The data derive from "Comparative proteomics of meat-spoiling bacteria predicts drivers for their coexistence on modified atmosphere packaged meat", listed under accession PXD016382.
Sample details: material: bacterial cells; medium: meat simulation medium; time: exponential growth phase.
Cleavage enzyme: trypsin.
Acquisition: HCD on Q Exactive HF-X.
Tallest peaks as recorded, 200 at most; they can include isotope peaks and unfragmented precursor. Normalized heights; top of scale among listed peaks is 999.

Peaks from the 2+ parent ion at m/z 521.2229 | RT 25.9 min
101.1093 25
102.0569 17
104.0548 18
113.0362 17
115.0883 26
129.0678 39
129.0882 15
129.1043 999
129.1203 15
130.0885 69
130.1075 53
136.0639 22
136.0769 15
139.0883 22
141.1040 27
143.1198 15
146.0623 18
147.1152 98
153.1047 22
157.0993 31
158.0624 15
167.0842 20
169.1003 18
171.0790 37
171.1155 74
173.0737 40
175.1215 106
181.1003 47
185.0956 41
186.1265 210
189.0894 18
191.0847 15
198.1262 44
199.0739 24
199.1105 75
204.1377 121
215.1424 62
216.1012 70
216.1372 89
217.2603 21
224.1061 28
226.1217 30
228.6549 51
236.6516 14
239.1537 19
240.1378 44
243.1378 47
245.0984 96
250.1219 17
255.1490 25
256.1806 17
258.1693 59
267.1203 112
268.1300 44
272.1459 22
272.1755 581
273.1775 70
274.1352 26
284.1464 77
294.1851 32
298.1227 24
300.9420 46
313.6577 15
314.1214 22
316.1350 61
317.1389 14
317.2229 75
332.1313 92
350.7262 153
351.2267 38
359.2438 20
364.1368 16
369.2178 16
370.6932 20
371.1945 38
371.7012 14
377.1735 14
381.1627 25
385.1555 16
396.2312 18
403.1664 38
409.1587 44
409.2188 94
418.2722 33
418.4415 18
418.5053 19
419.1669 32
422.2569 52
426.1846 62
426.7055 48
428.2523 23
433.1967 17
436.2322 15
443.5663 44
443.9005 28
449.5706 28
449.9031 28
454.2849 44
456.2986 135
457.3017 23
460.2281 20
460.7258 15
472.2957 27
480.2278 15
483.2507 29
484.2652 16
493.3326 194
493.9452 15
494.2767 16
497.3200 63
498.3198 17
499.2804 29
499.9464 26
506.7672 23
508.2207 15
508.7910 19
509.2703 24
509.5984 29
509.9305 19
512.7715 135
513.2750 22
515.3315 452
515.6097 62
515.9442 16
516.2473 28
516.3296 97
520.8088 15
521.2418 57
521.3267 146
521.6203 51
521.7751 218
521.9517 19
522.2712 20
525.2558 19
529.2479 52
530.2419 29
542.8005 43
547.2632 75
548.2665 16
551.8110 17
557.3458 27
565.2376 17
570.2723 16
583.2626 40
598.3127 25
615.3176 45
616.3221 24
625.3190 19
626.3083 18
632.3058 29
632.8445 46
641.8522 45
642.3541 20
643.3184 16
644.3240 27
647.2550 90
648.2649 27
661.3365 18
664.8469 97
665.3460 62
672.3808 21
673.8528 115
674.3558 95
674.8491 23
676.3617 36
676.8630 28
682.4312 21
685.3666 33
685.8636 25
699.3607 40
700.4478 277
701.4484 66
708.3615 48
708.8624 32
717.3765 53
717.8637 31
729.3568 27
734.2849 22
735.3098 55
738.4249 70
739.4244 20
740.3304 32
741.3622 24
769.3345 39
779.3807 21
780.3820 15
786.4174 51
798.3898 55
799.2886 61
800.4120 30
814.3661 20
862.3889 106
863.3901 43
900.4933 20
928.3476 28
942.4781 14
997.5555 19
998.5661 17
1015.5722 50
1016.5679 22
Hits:
  IESM(+15.99)GMDDK (tentative, 50%)
  IESMGM(+15.99)DDK (doubtful, 35%)
The fragments leave the site open.
Precursor neutral mass: 1040.431 Da
Annotation (top candidate): 147.1152: y1, 377.1735: y3, 565.2376: y5, 799.2886: y7, 928.3476: y8, 243.1378: b2, 130.0885: y1-NH3, 648.2649: y6-CH4SO, 647.2550: b6-H2O, 215.1424: a2, 104.0548: immonium M